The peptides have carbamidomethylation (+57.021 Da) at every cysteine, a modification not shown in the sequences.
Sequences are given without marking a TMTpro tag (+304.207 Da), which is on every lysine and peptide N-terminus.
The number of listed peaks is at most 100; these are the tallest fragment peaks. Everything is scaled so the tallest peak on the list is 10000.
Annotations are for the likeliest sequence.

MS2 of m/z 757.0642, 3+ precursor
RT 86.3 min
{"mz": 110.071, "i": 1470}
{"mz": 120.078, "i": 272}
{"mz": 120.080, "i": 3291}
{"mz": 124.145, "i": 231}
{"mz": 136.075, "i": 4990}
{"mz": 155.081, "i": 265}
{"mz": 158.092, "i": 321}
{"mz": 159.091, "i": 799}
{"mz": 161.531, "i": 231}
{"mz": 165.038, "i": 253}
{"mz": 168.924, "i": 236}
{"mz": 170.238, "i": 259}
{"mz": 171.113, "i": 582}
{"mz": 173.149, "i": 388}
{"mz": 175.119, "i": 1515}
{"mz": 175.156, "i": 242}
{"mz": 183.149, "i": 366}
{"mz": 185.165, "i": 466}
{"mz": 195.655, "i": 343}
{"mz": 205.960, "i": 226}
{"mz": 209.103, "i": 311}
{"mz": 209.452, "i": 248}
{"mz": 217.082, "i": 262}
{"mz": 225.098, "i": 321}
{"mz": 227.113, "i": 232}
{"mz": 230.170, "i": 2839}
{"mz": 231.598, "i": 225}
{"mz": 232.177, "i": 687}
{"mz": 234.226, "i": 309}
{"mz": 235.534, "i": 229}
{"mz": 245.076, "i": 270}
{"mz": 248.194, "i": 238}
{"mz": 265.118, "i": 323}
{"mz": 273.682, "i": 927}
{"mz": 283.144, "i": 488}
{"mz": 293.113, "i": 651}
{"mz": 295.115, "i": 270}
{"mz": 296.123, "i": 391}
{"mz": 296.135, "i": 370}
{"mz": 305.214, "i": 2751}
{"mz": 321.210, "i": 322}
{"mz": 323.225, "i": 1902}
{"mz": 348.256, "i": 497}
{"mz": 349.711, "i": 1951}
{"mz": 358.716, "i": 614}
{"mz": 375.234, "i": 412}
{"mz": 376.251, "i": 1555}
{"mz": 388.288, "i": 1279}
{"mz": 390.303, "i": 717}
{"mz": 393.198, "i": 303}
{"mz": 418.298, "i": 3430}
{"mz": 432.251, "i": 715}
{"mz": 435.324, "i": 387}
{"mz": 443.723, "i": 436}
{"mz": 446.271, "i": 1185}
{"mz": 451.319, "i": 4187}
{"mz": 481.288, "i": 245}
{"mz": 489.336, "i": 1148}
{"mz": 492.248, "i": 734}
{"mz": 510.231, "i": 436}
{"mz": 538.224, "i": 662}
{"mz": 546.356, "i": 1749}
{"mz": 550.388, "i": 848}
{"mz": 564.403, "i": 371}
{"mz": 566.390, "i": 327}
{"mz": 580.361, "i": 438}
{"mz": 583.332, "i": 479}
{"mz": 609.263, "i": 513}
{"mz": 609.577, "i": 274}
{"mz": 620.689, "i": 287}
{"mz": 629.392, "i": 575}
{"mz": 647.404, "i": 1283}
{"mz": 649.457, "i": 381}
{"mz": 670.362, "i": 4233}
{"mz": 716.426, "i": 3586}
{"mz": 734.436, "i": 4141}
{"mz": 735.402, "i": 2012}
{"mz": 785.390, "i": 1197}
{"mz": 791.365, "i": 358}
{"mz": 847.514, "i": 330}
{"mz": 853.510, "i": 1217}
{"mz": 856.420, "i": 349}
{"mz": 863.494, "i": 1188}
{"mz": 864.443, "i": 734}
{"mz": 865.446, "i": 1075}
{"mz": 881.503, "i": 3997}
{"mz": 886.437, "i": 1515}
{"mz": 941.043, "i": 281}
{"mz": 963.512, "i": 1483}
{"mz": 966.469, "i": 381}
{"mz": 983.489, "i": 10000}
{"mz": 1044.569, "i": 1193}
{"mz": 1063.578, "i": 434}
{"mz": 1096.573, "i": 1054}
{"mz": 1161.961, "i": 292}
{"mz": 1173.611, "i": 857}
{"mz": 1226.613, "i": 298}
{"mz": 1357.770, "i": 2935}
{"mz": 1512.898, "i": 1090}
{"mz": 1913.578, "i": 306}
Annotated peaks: y9 (983.49), immonium Y (136.08), y6 (670.36), b4 (734.44), b5 (881.50), b4-H2O (716.43), b1 (418.30), immonium F (120.08), cleaved tag (305.21), b2 (546.36), y1 (175.12), y8 (886.44), immonium H (110.07), b3 (647.40), a5 (853.51), y7 (785.39), b6 (1044.57), b5-H2O (863.49), y4 (446.27), y10 (1096.57), b7 (1173.61), y9 2+ (492.25), a1 (390.30), internal-PTDSH (538.22), internal-YE (293.11), b3-H2O (629.39), internal-PTDSHA (609.26), y5 (583.33), y8 2+ (443.72), y3 (375.23), y9-NH3 (966.47), internal-SHA (296.14), internal-YE-CO (265.12), internal-SH (225.10), y1-NH3 (158.09), internal-HA (209.10), y7 2+ (393.20), internal-TD (217.08)
Sequences that fit:
1) IQTSFYELPTDSHASLR, probability 0.99
Chemical formula: C95[13C]7H158N24[15N]2O32; Theoretical neutral mass: 2268.1711 Da; Backbone bonds with an ion: 15 of 16; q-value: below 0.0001; Protein match: Transportin-3 (Tnpo3, Q6P2B1); Species: Mus musculus
Apparently also in the isolation window: ALMDEVVK, 2+, precursor 756.95. Ions: y1 (451.32), b2 (489.34), y2 (550.39), y3 (649.46), b4 (735.40), b5 (864.44), b6 (963.51)

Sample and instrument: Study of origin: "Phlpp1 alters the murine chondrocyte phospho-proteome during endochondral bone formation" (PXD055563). The sample was prepared from Mus musculus. Recorded for this sample: material: chondrocytes; extract: total protein (unenriched); fraction: 05. Protein cleavage by trypsin. Instrument = Orbitrap Fusion Lumos.